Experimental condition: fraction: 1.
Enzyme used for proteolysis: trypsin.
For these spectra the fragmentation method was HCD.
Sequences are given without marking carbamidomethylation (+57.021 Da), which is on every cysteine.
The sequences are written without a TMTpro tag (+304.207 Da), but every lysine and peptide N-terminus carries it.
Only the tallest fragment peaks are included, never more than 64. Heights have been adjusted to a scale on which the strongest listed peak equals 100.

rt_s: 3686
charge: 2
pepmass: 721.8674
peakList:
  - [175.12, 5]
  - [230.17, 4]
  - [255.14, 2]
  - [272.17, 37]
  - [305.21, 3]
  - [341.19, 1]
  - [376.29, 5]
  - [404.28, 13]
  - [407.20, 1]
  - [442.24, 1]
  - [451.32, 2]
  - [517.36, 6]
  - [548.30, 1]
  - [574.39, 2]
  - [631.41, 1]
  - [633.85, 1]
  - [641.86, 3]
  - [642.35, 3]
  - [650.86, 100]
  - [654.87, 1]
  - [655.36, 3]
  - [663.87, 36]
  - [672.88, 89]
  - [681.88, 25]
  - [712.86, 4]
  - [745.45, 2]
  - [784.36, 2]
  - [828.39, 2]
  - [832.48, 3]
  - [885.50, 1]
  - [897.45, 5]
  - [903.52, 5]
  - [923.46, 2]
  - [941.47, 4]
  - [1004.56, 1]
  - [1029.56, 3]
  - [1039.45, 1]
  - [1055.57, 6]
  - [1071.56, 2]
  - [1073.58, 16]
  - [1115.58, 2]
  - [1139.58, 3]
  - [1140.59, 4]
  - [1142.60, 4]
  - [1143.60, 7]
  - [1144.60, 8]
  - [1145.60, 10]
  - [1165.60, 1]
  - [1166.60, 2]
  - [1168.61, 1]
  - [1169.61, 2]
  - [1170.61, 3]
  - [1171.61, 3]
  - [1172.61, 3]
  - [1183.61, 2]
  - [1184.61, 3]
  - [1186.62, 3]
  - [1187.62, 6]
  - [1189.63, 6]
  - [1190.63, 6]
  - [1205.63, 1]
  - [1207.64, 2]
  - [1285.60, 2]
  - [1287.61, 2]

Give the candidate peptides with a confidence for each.
VLGGNSATS[+79.9663]PR
Confidence in the match: 0.99

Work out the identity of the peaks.
175.12 y1
255.14 y2-NH3
272.17 y2
305.21 tag ion
341.19 y3-H3PO4
376.29 a1
404.28 b1
442.24 y4-H3PO4
517.36 b2
574.39 b3
631.41 b4
672.88 prec-H3PO4++
712.86 prec-H2O++
745.45 b5
828.39 y9-H3PO4
832.48 b6
885.50 b7-H2O
903.52 b7
941.47 y10-H3PO4
1004.56 b8
1039.45 y10
1073.58 b9-H3PO4